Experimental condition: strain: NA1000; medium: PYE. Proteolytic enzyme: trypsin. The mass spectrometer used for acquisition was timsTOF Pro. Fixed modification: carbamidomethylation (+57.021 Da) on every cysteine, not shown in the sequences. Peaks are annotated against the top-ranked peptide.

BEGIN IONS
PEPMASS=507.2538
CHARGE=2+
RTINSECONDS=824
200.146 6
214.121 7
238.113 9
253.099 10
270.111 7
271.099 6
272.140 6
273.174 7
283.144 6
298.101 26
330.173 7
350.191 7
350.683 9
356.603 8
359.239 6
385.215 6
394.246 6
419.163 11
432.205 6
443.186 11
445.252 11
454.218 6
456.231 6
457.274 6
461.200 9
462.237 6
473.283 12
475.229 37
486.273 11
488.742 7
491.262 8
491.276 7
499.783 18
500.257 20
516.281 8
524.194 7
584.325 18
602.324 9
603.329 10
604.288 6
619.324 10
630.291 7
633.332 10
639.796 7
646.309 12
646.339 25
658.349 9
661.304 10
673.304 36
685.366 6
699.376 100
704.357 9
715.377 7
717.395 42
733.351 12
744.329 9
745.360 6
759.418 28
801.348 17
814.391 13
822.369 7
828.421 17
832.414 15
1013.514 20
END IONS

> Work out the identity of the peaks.
  473.283 y4
  602.324 y5 +E
  699.376 y6 +P
  350.191 y6²⁺
  828.421 y7 +E
  298.101 b3-NH3
  524.194 b5-NH3

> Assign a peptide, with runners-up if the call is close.
ANEPELQGR
Certainty: very high, 99%

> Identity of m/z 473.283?
m/z 473.283 represents y4, namely the last 4 residues (LQGR), charge 1+.